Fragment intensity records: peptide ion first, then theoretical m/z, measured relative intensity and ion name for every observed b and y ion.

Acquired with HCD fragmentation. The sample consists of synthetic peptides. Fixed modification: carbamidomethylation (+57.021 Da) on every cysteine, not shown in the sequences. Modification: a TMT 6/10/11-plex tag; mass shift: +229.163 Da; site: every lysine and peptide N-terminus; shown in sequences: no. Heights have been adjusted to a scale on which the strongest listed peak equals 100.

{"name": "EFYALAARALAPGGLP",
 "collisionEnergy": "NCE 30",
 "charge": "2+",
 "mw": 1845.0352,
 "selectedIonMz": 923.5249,
 "ions": {"116.07": [10.0, "y_1"],"229.15": [4.0, "y_2"],"359.21": [24.0, "b_1"],"440.25": [23.0, "y_5"],"506.28": [13.0, "b_2"],"511.29": [7.0, "y_6"],"576.32": [5.0, "b_8²⁺"],"611.84": [3.0, "b_9²⁺"],"668.38": [6.0, "b_10²⁺"],"669.34": [9.0, "b_3"],"703.90": [24.0, "b_11²⁺"],"740.38": [13.0, "b_4"],"752.43": [7.0, "b_12²⁺"],"780.94": [5.0, "b_13²⁺"],"809.45": [52.0, "b_14²⁺"],"851.51": [5.0, "y_9"],"853.47": [13.0, "b_5"],"865.99": [100.0, "b_15²⁺"],"922.55": [5.0, "y_10"],"993.58": [9.0, "y_11"],"995.54": [2.0, "b_7"],"1106.67": [9.0, "y_12"],"1151.64": [2.0, "b_8"],"1177.71": [10.0, "y_13"],"1222.68": [2.0, "b_9"],"1335.76": [6.0, "b_10"],"1340.77": [9.0, "y_14"],"1406.80": [22.0, "b_11"],"1487.84": [13.0, "y_15"],"1617.90": [5.0, "b_14"]}}

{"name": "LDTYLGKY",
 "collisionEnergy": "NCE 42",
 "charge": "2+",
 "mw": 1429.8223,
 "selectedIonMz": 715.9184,
 "ions": {"343.25": [25.0, "b_1"],"458.28": [100.0, "b_2"],"539.34": [21.0, "y_2"],"559.33": [48.0, "b_3"],"596.36": [45.0, "y_3"],"709.44": [29.0, "y_4"],"722.39": [56.0, "b_4"],"835.48": [25.0, "b_5"],"872.51": [14.0, "y_5"],"892.50": [11.0, "b_6"],"973.56": [19.0, "y_6"],"1088.58": [9.0, "y_7"]}}

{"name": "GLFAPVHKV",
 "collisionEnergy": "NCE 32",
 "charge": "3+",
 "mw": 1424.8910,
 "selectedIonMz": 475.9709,
 "ions": {"287.19": [2.0, "b_1"],"306.71": [69.0, "y_3²⁺"],"356.24": [2.0, "y_4²⁺"],"400.28": [12.0, "b_2"],"404.77": [22.0, "y_5²⁺"],"440.28": [2.0, "y_6²⁺"],"475.34": [77.0, "y_2"],"547.34": [35.0, "b_3"],"612.40": [55.0, "y_3"],"618.38": [100.0, "b_4"],"711.47": [12.0, "y_4"],"715.43": [7.0, "b_5"],"808.52": [10.0, "y_5"],"814.50": [36.0, "b_6"],"879.56": [1.0, "y_6"]}}

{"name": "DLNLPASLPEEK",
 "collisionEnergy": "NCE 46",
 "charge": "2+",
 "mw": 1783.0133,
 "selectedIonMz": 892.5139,
 "ions": {"345.20": [100.0, "b_1"],"376.28": [21.0, "y_1"],"458.28": [39.0, "b_2"],"505.32": [13.0, "y_2"],"572.32": [88.0, "b_3"],"634.36": [4.0, "y_3"],"685.41": [18.0, "b_4"],"731.41": [27.0, "y_4"],"782.46": [3.0, "b_5"],"844.50": [2.0, "y_5"],"853.50": [3.0, "b_6"],"931.53": [1.0, "y_6"],"940.53": [2.0, "b_7"],"1099.62": [1.0, "y_8"]}}

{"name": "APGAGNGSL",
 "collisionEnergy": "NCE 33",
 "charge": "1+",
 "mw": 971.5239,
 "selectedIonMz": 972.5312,
 "ions": {"276.16": [4.0, "y_3"],"301.21": [49.0, "b_1"],"398.26": [5.0, "b_2"],"455.28": [9.0, "b_3"],"526.32": [12.0, "b_4"],"583.34": [7.0, "b_5"],"672.33": [100.0, "y_8"],"697.38": [11.0, "b_6"],"841.44": [10.0, "b_8"]}}

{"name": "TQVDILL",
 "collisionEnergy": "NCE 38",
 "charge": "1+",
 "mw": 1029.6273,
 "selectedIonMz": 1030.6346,
 "ions": {"245.19": [1.0, "y_2"],"331.22": [21.0, "b_1"],"459.28": [35.0, "b_2"],"558.34": [11.0, "b_3"],"572.37": [8.0, "y_5"],"673.37": [100.0, "b_4"],"786.46": [26.0, "b_5"],"899.54": [6.0, "b_6"]}}

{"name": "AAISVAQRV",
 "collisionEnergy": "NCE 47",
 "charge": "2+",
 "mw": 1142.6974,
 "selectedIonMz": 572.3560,
 "ions": {"118.09": [3.3, "y_1"],"274.19": [10.8, "y_2"],"301.21": [65.0, "b_1"],"372.24": [83.3, "b_2"],"402.25": [5.0, "y_3"],"473.28": [10.8, "y_4"],"485.33": [55.8, "b_3"],"513.82": [2.5, "b_8²⁺"],"572.35": [100.0, "y_5"],"659.38": [6.7, "y_6"],"671.43": [23.3, "b_5"],"742.47": [13.3, "b_6"],"772.47": [3.3, "y_7"],"843.50": [5.8, "y_8"]}}

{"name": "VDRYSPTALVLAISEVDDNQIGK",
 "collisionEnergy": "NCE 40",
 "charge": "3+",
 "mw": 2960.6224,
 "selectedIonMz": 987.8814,
 "ions": {"329.24": [4.0, "b_1"],"376.28": [24.0, "y_1"],"433.30": [55.0, "y_2"],"444.27": [6.0, "b_2"],"524.78": [9.0, "b_7²⁺"],"546.38": [24.0, "y_3"],"560.30": [43.0, "b_8²⁺"],"616.85": [100.0, "b_9²⁺"],"666.38": [84.0, "b_10²⁺"],"674.44": [9.0, "y_4"],"722.92": [46.0, "b_11²⁺"],"758.44": [28.0, "b_12²⁺"],"788.48": [14.0, "y_5"],"814.98": [3.0, "b_13²⁺"],"850.46": [4.0, "b_5"],"903.51": [10.0, "y_6"],"1018.54": [13.0, "y_7"],"1048.56": [3.0, "b_7"],"1117.61": [6.0, "y_8"],"1119.60": [17.0, "b_8"],"1232.68": [17.0, "b_9"],"1246.65": [6.0, "y_9"],"1331.75": [11.0, "b_10"],"1333.68": [10.0, "y_10"],"1515.87": [3.0, "b_12"]}}

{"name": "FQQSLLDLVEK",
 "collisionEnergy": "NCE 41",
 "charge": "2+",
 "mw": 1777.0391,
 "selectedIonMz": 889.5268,
 "ions": {"376.28": [67.0, "y_1"],"377.24": [70.0, "b_1"],"505.30": [95.0, "b_2"],"604.39": [30.0, "y_3"],"633.36": [50.0, "b_3"],"717.47": [49.0, "y_4"],"720.39": [68.0, "b_4"],"832.50": [30.0, "y_5"],"833.47": [50.0, "b_5"],"945.58": [19.0, "y_6"],"946.56": [25.0, "b_6"],"1058.67": [8.0, "y_7"],"1061.58": [100.0, "b_7"],"1145.70": [13.0, "y_8"],"1174.67": [22.0, "b_8"],"1273.76": [14.0, "y_9"],"1401.82": [3.0, "y_10"],"1402.78": [6.0, "b_10"]}}